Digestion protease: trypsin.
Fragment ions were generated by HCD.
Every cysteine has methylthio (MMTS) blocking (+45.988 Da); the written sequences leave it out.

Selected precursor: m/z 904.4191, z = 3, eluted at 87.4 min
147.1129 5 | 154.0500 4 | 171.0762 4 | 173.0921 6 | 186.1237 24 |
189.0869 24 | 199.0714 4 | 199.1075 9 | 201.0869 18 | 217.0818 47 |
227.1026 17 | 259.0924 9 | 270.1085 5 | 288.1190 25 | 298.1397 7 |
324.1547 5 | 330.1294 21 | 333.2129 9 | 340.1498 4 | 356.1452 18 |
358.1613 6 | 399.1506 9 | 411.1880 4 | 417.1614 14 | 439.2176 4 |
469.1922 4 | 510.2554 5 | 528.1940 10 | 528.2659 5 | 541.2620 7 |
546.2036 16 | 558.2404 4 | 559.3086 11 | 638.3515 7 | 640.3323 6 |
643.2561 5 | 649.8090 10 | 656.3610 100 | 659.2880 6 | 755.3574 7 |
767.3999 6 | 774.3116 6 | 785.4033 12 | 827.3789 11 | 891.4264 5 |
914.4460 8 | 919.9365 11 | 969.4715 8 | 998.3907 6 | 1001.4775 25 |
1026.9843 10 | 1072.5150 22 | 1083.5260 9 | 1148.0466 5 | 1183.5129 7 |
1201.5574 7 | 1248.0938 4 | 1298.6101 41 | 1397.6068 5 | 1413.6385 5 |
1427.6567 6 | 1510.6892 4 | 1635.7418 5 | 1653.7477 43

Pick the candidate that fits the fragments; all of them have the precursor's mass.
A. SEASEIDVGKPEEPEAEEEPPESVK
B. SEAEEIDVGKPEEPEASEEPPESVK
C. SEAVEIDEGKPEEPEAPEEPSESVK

The peptide is SEAEEIDVGKPEEPEASEEPPESVK (B).

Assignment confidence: 99%
Ions assigned: y(1) = 147.11, y(3) = 333.21, y(5) = 559.31, y(6) = 656.36, y(7) = 785.40, y(8) = 914.45, y(9) = 1001.48, y(10) = 1072.52, y(11) = 1201.56, y(12) = 1298.61, y(12)^2+ = 649.81, y(13) = 1427.66, y(15) = 1653.75, y(15)^2+ = 827.38, y(16)^2+ = 891.43, y(17)^2+ = 919.94, y(18)^2+ = 969.47, y(19)^2+ = 1026.98, y(20)^2+ = 1083.53, y(21)^2+ = 1148.05, y(23)^2+ = 1248.09, b(2) = 217.08, b(3) = 288.12, b(4) = 417.16, b(5) = 546.20, b(6) = 659.29, b(7) = 774.31, b(13) = 1413.64, b(14) = 1510.69, y(6)-H2O = 638.35, y(7)-H2O = 767.40, y(15)-H2O = 1635.74, b(2)-H2O = 199.07, b(3)-H2O = 270.11, b(4)-H2O = 399.15, b(5)-H2O = 528.19, a(2) = 189.09, int(EA-CO) = 173.09, int(GK) = 186.12, int(PE-CO) = 199.11, int(EA) = 201.09, int(PE) = 227.10, int(EE) = 259.09, int(PEA) = 298.14, int(EPP) = 324.15, int(EAE) = 330.13, int(EID-H2O) = 340.15, int(PEE) = 356.15, int(EID) = 358.16, int(PPES) = 411.19, int(PPESV) = 510.26, int(PEASEE) = 643.26